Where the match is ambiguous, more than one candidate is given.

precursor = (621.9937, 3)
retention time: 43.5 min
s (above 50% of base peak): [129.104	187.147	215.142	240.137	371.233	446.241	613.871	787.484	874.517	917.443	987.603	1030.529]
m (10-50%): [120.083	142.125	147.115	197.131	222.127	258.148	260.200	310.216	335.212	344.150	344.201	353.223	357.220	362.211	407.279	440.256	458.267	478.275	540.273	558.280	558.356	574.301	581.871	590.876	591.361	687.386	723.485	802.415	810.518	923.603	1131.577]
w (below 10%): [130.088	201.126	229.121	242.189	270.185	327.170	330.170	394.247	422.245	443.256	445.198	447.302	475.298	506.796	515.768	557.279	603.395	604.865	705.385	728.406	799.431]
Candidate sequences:
#1 IKELDEAMTQSDVSIGK (probable, 90%)
Modified residues: none; Chemical formula: C78H134N20O30S; Calculated monoisotopic mass: 1862.9295 Da; Precursor error: +15.9 ppm; Intensity explained: 12%; Bonds covered: 5 of 16; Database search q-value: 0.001; Taxon: Carnobacterium maltaromaticum; Precursor neutral mass: 1862.959 Da; Residues whose order the peaks leave open: I1-K2, L4-A7, M8-Q10, S11-G16
Peaks accounted for: 129.10 (y(1)-18), 130.09 (y(1)-17), 147.12 (y(1)), 242.19 (b(2)), 353.22 (b(3)-18), 371.23 (b(3)), 705.39 (y(7)), 799.43 (b(7))
Probably mixed in: ITLDDIQPSSR, 2+, precursor 622.84. Ions: 215.14 (b(2)), 443.26 (b(4)), 446.24 (y(4)), 558.28 (b(5)), 574.30 (y(5)), 687.39 (y(6)), 802.42 (y(7)), 917.44 (y(8)), 1030.53 (y(9)), 1131.58 (y(10))

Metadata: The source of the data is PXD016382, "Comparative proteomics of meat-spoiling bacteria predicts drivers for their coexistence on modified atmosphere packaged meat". The sample: material: bacterial cells; medium: meat simulation medium; time: exponential growth phase. The peptides result from digestion with trypsin. Spectra from Q Exactive HF-X, fragmentation method HCD.